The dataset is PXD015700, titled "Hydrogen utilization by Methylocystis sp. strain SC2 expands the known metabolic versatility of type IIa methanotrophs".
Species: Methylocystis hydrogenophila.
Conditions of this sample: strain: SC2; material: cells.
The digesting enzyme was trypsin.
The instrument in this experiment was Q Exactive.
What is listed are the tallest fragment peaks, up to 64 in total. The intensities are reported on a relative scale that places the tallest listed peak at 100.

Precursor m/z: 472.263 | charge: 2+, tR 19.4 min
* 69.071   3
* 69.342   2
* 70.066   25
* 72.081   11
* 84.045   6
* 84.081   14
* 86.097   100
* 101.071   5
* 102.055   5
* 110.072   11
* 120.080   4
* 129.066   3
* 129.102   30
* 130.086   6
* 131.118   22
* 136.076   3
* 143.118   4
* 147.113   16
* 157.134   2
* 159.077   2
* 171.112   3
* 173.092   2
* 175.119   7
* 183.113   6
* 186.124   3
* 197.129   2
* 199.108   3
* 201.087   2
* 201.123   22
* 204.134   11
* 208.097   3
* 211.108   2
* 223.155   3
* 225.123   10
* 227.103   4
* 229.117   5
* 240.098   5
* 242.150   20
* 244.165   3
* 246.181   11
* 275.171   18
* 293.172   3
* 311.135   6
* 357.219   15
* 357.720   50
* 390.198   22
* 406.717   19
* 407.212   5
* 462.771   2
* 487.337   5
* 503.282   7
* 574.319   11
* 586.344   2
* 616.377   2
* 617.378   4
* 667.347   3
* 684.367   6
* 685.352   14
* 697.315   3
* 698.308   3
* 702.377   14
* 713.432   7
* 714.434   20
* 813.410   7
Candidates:
1. IQQALDAGK: 99%
Molecular formula: C40H70N12O14; Share of listed intensity explained: 58%; Protein: Large ribosomal subunit protein uL15 (rplO, A0ABX6EJG5); Order taken from the database: I1-Q2
What each peak is:
  84.045 immonium Q-NH3
  84.081 immonium K-NH3
  86.097 immonium L/I
  101.071 immonium Q
  129.066 internal AG
  129.102 y1-H2O
  130.086 y1-NH3
  147.113 y1
  186.124 y2-H2O
  201.123 internal LD-CO
  204.134 y2
  225.123 b2-NH3
  229.117 internal LD
  242.150 b2
  275.171 y3
  390.198 y4
  406.717 y8-H2O++
  407.212 y8-NH3++
  503.282 y5
  574.319 y6
  684.367 y7-H2O
  685.352 y7-NH3
  702.377 y7
  813.410 y8-NH3